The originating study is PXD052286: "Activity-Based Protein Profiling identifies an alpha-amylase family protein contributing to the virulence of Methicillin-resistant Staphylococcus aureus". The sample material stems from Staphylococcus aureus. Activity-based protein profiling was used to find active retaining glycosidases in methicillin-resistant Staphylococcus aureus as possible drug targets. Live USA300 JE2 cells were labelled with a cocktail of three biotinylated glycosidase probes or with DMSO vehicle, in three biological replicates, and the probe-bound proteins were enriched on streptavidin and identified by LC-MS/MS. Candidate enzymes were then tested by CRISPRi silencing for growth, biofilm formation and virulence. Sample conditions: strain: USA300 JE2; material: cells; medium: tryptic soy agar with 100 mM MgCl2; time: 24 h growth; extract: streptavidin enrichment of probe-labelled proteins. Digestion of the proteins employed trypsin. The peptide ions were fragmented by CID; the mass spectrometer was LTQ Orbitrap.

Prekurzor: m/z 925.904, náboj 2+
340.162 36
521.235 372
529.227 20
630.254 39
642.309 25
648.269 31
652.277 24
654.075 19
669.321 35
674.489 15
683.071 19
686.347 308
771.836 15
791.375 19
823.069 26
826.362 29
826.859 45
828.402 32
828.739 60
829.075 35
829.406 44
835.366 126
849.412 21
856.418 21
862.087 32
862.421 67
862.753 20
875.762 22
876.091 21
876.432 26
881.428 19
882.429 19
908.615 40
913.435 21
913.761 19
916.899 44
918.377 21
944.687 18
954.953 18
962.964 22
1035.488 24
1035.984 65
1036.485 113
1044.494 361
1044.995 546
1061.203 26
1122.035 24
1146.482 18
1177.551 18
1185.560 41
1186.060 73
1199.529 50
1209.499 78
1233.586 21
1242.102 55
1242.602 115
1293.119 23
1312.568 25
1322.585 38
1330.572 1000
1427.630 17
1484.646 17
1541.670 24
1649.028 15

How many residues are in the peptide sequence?
The peptide is 16 residues long.

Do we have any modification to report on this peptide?
No, none to report.

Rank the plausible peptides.
SPNTEIYQHEMPGGQY
Probability: 99%

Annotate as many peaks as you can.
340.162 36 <PGGQ internal>
521.235 372 <y5>
529.227 20 <b5>
630.254 39 <none>
642.309 25 <b6>
648.269 31 <none>
652.277 24 <y6>
654.075 19 <none>
669.321 35 <none>
674.489 15 <none>
683.071 19 <none>
686.347 308 <none>
771.836 15 <none>
791.375 19 <none>
823.069 26 <none>
826.362 29 <b15-H2O++>
826.859 45 <b15-NH3++>
828.402 32 <none>
828.739 60 <none>
829.075 35 <none>
829.406 44 <none>
835.366 126 <b15++>
849.412 21 <none>
856.418 21 <none>
862.087 32 <none>
862.421 67 <none>
862.753 20 <none>
875.762 22 <none>
876.091 21 <none>
876.432 26 <none>
881.428 19 <none>
882.429 19 <none>
908.615 40 <none>
913.435 21 <none>
913.761 19 <none>
916.899 44 <precursor-H2O++>
918.377 21 <y8>
944.687 18 <none>
954.953 18 <none>
962.964 22 <none>
1035.488 24 <none>
1035.984 65 <none>
1036.485 113 <none>
1044.494 361 <none>
1044.995 546 <none>
1061.203 26 <none>
1122.035 24 <none>
1146.482 18 <none>
1177.551 18 <none>
1185.560 41 <none>
1186.060 73 <none>
1199.529 50 <b10>
1209.499 78 <y10>
1233.586 21 <none>
1242.102 55 <none>
1242.602 115 <none>
1293.119 23 <none>
1312.568 25 <b11-H2O>
1322.585 38 <y11>
1330.572 1000 <b11>
1427.630 17 <b12>
1484.646 17 <b13>
1541.670 24 <b14>
1649.028 15 <none>

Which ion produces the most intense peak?
The annotation at m/z 1330.572 is b11, which stands for the first 11 residues (SPNTEIYQHEM), charge 1+.

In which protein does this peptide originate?
Pyruvate carboxylase (pycA, A0A0H3JRU9), residues 824 to 839.

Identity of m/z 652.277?
That peak, m/z 652.277, is y6: the last 6 residues (MPGGQY), charge 1+.